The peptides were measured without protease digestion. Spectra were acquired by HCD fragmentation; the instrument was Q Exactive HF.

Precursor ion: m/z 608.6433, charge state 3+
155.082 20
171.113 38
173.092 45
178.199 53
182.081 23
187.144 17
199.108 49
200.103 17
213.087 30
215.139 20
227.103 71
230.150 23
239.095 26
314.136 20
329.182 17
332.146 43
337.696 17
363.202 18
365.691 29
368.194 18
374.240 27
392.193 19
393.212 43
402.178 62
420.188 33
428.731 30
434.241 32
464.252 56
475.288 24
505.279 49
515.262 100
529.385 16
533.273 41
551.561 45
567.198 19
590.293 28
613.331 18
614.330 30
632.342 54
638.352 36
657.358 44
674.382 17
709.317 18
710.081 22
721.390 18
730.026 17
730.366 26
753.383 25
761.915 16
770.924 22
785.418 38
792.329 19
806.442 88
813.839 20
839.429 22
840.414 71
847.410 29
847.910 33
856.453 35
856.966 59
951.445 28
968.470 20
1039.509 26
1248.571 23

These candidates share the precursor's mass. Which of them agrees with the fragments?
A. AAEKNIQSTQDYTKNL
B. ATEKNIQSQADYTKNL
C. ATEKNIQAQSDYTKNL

Answer: C (ATEKNIQAQSDYTKNL). Matched ions (b and y): 4 for A, 10 for B and 14 for C.

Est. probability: 0.99
Explained peaks: 374.24 (y(3)+); 475.29 (y(4)+); 638.35 (y(5)+); 753.38 (y(6)+); 840.41 (y(7)+); 968.47 (y(8)+); 1039.51 (y(9)+); 173.09 (b(2)+); 657.36 (b(6)+); 329.18 (b(6)++); 785.42 (b(7)+); 393.21 (b(7)++); 856.45 (b(8)+); 428.73 (b(8)++); 951.45 (y(8)-NH3+); 155.08 (b(2)-H2O+); 839.43 (b(8)-NH3+)